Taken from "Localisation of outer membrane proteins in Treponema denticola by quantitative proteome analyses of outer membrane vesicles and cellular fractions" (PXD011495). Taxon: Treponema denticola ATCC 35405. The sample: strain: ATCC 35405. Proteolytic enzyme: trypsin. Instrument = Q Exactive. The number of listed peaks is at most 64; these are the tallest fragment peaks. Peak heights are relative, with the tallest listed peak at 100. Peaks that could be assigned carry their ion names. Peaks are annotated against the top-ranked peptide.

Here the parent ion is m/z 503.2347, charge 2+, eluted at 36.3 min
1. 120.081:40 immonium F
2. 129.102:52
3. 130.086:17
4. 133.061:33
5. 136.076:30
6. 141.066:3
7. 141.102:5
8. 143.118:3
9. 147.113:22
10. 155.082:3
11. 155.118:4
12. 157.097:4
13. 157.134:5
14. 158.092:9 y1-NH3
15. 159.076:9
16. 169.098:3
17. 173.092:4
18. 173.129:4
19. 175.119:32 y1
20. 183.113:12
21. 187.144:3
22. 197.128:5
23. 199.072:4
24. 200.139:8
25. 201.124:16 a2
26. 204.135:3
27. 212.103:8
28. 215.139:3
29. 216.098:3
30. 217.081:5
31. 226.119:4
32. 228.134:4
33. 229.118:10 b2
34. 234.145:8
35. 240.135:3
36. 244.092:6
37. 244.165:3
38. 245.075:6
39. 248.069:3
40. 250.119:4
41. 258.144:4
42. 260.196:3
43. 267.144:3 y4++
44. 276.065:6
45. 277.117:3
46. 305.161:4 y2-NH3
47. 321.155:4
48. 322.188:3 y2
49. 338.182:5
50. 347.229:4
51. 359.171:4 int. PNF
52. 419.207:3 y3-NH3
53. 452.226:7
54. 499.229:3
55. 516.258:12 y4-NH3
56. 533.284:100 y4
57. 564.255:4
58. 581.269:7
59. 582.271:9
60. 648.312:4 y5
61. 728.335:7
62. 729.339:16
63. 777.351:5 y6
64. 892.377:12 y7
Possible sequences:
#1 IDEDPNFR, probability 99%
Modifications: none | Calculated mass: 1004.4563 Da | Precursor error: -1.5 ppm | Share of listed intensity explained: 41% | Bonds covered: 6 of 7 | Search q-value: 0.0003 | Protein: HTH HARE-type domain-containing protein (TDE_1623, Q73M86) | Position in protein: 222-229 | Observed mass: 1004.455 Da | Stretches of unproven order: P5-N6